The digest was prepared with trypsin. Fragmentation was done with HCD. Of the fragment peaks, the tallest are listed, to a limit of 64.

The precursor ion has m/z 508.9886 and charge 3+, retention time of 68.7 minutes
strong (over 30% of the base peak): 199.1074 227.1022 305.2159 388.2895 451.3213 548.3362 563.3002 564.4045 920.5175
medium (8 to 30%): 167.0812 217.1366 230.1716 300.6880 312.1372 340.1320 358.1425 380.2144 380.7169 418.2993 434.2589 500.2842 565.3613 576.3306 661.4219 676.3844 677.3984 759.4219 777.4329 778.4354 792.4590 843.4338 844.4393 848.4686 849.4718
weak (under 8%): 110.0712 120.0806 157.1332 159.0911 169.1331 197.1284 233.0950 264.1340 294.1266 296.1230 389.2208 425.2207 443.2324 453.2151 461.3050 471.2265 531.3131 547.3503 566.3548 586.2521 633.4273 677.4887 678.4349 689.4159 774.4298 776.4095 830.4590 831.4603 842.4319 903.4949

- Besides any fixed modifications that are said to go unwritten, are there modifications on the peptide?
  Yes; a TMTpro tag on the N-terminus and a TMTpro tag on K8.

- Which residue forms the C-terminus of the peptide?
  Lysine, i.e. K.

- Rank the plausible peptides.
  [TMTpro]-EELTAILK[TMTpro] (99%)

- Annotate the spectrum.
  451.3213 y1+
564.4045 y2+
677.4887 y3+
434.2589 b1+
563.3002 b2+
676.3844 b3+
777.4329 b4+
848.4686 b5+
759.4219 b4-H2O+
830.4590 b5-H2O+
305.2159 cleaved tag

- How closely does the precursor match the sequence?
  The error is +1.3 ppm, given a calculated m/z of 508.9879.

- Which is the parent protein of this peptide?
  Chromodomain-helicase-DNA-binding protein 2 (CHD2, O14647), residues 966 to 973.

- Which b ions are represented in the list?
  b1, b2, b3, b4 and b5.

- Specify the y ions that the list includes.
  y1, y2 and y3.